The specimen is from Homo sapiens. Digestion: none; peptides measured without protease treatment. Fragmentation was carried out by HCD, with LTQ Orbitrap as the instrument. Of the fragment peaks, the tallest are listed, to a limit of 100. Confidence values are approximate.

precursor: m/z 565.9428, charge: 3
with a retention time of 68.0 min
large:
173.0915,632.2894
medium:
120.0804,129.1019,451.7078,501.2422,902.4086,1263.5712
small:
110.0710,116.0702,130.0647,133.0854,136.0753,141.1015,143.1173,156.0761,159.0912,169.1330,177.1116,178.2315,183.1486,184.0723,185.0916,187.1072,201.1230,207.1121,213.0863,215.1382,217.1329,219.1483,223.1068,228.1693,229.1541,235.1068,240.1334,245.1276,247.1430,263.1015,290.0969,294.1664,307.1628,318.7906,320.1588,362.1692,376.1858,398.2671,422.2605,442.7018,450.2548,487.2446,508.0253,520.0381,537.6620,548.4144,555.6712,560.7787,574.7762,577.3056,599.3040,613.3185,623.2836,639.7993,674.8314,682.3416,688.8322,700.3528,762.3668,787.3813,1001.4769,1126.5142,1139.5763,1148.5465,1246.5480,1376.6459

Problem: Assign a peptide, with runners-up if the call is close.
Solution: HRGVYSSDVFDIFPG (very strong)

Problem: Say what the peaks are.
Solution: y2 (173.0915), y3 (320.1588), y11 (1246.5480), b2 (294.1664), b4 (450.2548), b5 (613.3185), b5++ (307.1628), b6 (700.3528), b7 (787.3813), b8 (902.4086), b8++ (451.7078), b9 (1001.4769), b9++ (501.2422), b10 (1148.5465), b10++ (574.7762), b11 (1263.5712), b11++ (632.2894), b12 (1376.6459), b12++ (688.8322), b13++ (762.3668), b6-H2O (682.3416), b8-H2O++ (442.7018), b11-H2O++ (623.2836), a4 (422.2605), int(FP-CO) (217.1329), int(VF-CO) (219.1483), int(FD-CO) (235.1068), int(FP) (245.1276), int(VF) (247.1430), int(FD) (263.1015), int(SSD) (290.0969), int(DVF) (362.1692), int(FDI) (376.1858), imm(H) (110.0710), imm(F) (120.0804), imm(Y) (136.0753)

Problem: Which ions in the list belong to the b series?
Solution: b2, b4, b5, b6, b7, b8, b9, b10, b11, b12 and b13.

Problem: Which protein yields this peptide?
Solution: Ceruloplasmin (CP, P00450), residues 1007 to 1021.